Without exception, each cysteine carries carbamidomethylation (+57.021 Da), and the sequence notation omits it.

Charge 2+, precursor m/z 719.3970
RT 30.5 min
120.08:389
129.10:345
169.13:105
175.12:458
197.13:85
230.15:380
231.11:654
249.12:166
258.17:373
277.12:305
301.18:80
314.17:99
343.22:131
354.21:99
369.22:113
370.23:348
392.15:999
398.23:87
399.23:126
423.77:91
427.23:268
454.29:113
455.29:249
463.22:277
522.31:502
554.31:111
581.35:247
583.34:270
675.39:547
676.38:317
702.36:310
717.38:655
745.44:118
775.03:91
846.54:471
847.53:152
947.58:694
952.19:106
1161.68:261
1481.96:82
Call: FQ[Deamidated]DVTKPVPHLR (very strong)
Calculated monoisotopic mass: 1436.7776 Da | Precursor mass error: +1.3 ppm | Matched intensity: 39% | Observed mass: 1436.779 Da | Order not fixed by the main ion series: F1-Q2, K6-V8, P9-L11
Annotation: 175.12 -> y1, 522.31 -> y4, 423.77 -> y7++, 947.58 -> y8, 1161.68 -> y10, 277.12 -> b2, 392.15 -> b3, 249.12 -> a2, 169.13 -> internal PV-CO, 197.13 -> internal PV, 230.15 -> internal TK, 120.08 -> immonium F

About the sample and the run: Taxonomy: Homo sapiens. Ion dissociation was performed by HCD.